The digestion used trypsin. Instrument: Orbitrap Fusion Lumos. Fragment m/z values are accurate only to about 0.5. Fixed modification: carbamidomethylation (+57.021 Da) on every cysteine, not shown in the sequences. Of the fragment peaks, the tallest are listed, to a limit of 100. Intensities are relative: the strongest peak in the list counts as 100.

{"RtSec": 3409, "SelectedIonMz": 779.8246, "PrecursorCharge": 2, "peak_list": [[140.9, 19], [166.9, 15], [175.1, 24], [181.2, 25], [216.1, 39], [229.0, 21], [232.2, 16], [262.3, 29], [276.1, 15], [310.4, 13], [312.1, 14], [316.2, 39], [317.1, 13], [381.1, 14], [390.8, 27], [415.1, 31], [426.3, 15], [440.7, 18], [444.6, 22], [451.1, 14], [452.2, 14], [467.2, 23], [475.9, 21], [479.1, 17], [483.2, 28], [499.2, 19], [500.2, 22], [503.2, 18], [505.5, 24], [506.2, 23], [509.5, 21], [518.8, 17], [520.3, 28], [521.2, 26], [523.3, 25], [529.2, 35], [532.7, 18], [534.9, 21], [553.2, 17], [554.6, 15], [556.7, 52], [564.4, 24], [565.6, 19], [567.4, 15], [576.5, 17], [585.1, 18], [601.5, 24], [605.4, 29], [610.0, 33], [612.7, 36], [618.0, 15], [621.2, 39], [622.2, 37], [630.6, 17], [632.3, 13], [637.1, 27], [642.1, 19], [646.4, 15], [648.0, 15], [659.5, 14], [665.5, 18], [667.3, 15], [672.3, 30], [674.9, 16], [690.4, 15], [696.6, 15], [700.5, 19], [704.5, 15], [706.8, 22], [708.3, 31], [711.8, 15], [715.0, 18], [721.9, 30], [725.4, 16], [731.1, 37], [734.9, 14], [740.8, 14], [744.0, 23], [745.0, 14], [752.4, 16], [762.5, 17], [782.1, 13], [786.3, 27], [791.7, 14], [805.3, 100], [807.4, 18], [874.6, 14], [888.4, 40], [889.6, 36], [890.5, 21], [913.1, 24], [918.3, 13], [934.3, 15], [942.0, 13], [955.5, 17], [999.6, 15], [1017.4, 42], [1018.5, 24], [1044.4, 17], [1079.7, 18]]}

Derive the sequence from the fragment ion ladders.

Precursor m/z 779.8246, charge 2+, neutral mass 1557.635 Da.

The y series is read from the C-terminus and starts from water plus a proton (19.018):
y1 175.1: +156.1 = R
y2 262.3: +87.2 = S
y4 520.3: +258.0 = maybe E + E
y5 621.2: +100.9 = T
y6 708.3: +87.1 = S
y7 805.3: +97.0 = P
From the last y ion up to MH+: 753.3 = an unread stretch

We read the b series from the N-terminus, starting from a proton (1.007):
b2 229.0: +228.0 = a gap that could be D + L/I, or E + V, or M + P, or N + N
b3 316.2: +87.2 = S

Across the two ladders, b 316.2 to the complement of y 805.3: 438.1 = an unread stretch

Reading, N- to C-terminus: [228.0]S[438.1]PST[258.0]SR (unresolved stretches are given as masses).

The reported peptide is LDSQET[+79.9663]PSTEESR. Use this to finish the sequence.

LD weighs 228.111, for the gap of 228.0.
QET[+79.9663] weighs 438.115, for the gap of 438.1.
EE weighs 258.085, for the gap of 258.0.
Total: 1557.620 Da calculated, 1557.635 Da from the precursor.

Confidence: 0.98
Peak assignments: y1 175.1, y2 262.3, y4 520.3, y5 621.2, y6 708.3, y7 805.3, b2 229.0, b3 316.2, y4-NH3 503.2, y8-H3PO4 888.4, y9-H3PO4 1017.4, b4-H2O 426.3, precursor-H3PO4 2+ 731.1, y9-H3PO4 M+1 1018.5